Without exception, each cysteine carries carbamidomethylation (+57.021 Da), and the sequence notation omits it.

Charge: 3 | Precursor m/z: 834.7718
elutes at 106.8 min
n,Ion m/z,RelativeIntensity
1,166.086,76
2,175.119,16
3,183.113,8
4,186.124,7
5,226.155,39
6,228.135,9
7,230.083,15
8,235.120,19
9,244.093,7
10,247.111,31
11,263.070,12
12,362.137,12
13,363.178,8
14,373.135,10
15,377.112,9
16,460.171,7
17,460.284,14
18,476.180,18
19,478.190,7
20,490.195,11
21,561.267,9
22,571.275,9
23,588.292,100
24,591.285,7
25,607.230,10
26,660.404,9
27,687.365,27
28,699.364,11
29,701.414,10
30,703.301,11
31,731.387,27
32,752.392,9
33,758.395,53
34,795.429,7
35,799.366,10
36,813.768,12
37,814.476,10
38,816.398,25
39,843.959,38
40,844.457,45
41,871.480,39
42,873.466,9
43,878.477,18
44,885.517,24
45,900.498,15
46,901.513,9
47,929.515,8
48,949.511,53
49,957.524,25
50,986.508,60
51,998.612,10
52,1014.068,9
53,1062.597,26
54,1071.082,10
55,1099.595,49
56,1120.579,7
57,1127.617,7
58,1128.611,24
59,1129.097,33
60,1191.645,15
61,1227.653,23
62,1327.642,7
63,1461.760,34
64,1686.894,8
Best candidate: VM(ox)DNLNLPKPHQIDIAVPANMR - 99%
PTMs: oxidation on M2
Precursor mass error: +2.1 ppm
Bonds covered: 16 of 21
Source protein: Persulfide dioxygenase ETHE1, mitochondrial (Ethe1, A6J903)
Location: 225-246
Organism: Rattus norvegicus
Matched peaks: y1 (175.12) | b2-CH4SO (183.11) | internal PK (226.16) | internal NL (228.14) | internal PH (235.12) | b2 (247.11) | internal M(ox)D (263.07) | b3 (362.14) | internal PHQ (363.18) | internal M(ox)DN (377.11) | b4 (476.18) | internal M(ox)DNL (490.20) | y5-NH3 (571.28) | y5 (588.29) | internal PHQID (591.29) | y6 (687.37) | b6 (703.30) | y13++ (731.39) | b7-CH4SO (752.39) | y7 (758.40) | y14++ (795.43) | b7-NH3 (799.37) | b7 (816.40) | y15++ (843.96) | y15++ 13C (844.46) | y8 (871.48) | y16++ (900.50) | y17++ (957.52) | y9 (986.51) | y18++ (1014.07) | y19++ (1071.08) | y10 (1099.60) | b10-H2O (1120.58) | y20++ (1128.61) | y11 (1227.65) | y13 (1461.76) | y15 (1686.89)
Another precursor seems to contribute: FSNEEIAM(ox)ATVTALR/2 at m/z 834.92, with y4 (460.28) | b4 (478.19) | y6 (660.40) | y8 (878.48) | y9 (949.51) | y10 (1062.60) | y11 (1191.65)

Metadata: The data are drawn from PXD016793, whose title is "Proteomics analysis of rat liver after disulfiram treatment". The biological material was derived from Rattus norvegicus. Recorded for this sample: strain: Sprague-Dawley; material: liver; treatment: none (standard diet alone); dose: 0 mg/kg body weight; medium: standard diet; time: 12 weeks. The protease used was trypsin. Setup: Q Exactive, HCD.